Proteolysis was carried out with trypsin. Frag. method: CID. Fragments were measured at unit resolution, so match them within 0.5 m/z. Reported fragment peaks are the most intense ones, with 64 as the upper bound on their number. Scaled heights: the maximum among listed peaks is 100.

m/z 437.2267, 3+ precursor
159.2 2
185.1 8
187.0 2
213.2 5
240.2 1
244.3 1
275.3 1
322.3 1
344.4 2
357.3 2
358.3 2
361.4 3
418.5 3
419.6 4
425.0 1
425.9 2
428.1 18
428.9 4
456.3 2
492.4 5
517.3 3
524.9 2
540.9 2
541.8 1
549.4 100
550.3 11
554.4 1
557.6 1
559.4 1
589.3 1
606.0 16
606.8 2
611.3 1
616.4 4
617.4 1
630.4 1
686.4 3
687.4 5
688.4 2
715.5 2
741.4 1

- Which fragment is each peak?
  [(185.1, "a2"), (213.2, "b2"), (361.4, "y6^2"), (492.4, "y8^2"), (549.4, "y9^2"), (606.0, "y10^2")]

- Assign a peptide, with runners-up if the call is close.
  VINFDESTEKK
Confidence: 99%

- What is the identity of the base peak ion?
  The m/z 549.4 peak is y9^2, meaning the last 9 residues (NFDESTEKK), charge 2+.